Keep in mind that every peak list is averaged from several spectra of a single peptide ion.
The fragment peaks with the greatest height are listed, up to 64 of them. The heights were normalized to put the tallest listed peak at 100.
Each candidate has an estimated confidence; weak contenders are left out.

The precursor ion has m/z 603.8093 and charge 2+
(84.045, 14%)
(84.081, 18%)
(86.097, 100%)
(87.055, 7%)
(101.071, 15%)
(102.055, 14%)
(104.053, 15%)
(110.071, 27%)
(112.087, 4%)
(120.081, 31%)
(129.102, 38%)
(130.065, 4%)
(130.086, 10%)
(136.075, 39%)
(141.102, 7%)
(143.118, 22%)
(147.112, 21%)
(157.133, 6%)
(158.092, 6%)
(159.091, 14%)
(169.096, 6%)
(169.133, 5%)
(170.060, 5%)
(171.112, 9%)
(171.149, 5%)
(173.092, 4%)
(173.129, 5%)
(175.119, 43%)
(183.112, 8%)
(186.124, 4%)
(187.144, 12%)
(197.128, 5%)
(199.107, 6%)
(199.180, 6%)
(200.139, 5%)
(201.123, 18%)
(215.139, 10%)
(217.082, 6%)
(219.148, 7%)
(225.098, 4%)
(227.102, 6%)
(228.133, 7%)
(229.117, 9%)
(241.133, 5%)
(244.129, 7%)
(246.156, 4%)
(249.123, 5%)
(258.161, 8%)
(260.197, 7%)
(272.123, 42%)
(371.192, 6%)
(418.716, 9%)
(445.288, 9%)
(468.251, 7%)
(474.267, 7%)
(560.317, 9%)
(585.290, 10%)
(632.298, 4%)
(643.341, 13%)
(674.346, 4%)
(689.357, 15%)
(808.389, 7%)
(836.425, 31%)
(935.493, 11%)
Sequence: GDVVFEDAAKR - high, 99%
Intensity explained: 34%
Species: Escherichia coli
Peaks accounted for:
(84.045, 14%) [immonium E-H2O]
(84.081, 18%) [immonium K-NH3]
(86.097, 100%) [unknown]
(87.055, 7%) [unknown]
(101.071, 15%) [unknown]
(102.055, 14%) [immonium E]
(104.053, 15%) [unknown]
(110.071, 27%) [unknown]
(112.087, 4%) [immonium R-NH3]
(120.081, 31%) [immonium F]
(129.102, 38%) [unknown]
(130.065, 4%) [unknown]
(130.086, 10%) [unknown]
(136.075, 39%) [unknown]
(141.102, 7%) [unknown]
(143.118, 22%) [unknown]
(147.112, 21%) [unknown]
(157.133, 6%) [unknown]
(158.092, 6%) [y1-NH3]
(159.091, 14%) [unknown]
(169.096, 6%) [unknown]
(169.133, 5%) [unknown]
(170.060, 5%) [unknown]
(171.112, 9%) [unknown]
(171.149, 5%) [unknown]
(173.092, 4%) [unknown]
(173.129, 5%) [unknown]
(175.119, 43%) [y1]
(183.112, 8%) [unknown]
(186.124, 4%) [unknown]
(187.144, 12%) [unknown]
(197.128, 5%) [unknown]
(199.107, 6%) [unknown]
(199.180, 6%) [unknown]
(200.139, 5%) [unknown]
(201.123, 18%) [unknown]
(215.139, 10%) [unknown]
(217.082, 6%) [unknown]
(219.148, 7%) [unknown]
(225.098, 4%) [unknown]
(227.102, 6%) [unknown]
(228.133, 7%) [unknown]
(229.117, 9%) [unknown]
(241.133, 5%) [unknown]
(244.129, 7%) [a3]
(246.156, 4%) [unknown]
(249.123, 5%) [unknown]
(258.161, 8%) [unknown]
(260.197, 7%) [unknown]
(272.123, 42%) [b3]
(371.192, 6%) [b4]
(418.716, 9%) [y7²⁺]
(445.288, 9%) [y4]
(468.251, 7%) [y8²⁺]
(474.267, 7%) [unknown]
(560.317, 9%) [y5]
(585.290, 10%) [unknown]
(632.298, 4%) [unknown]
(643.341, 13%) [unknown]
(674.346, 4%) [unknown]
(689.357, 15%) [y6]
(808.389, 7%) [unknown]
(836.425, 31%) [y7]
(935.493, 11%) [y8]

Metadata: The origin of the sample is Escherichia coli. The fragmentation method was HCD.